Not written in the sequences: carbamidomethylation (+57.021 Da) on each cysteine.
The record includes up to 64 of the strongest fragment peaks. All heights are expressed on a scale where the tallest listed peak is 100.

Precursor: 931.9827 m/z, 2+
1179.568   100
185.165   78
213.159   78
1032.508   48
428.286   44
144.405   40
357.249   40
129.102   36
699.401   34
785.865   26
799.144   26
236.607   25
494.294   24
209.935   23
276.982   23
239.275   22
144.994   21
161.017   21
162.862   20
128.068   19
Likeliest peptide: LVVTDGVFSMDGDVAPLK (prob. 0.90)
Modifications: none
Elemental formula: C83H135N19O27S
Precursor mass error: +0.7 ppm
Bond coverage: 6 of 17
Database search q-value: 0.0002
Protein match: 2-amino-3-ketobutyrate coenzyme A ligase, mitochondrial (GCAT, A0A671YMF8)
Residues: 204-221
Residues whose order the peaks leave open: L1-V2, V3-V7, S9-D11, G12-V14, P16-K18
Matched peaks: 129.102 (y1-H2O) | 185.165 (a2) | 213.159 (b2) | 357.249 (y3) | 428.286 (y4) | 699.401 (y7) | 1032.508 (y10) | 1179.568 (y11)

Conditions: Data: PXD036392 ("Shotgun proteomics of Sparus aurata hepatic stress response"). This one is from Sparus aurata. Peptides were produced with trypsin as the protease. What were the spectra measured on? Q Exactive.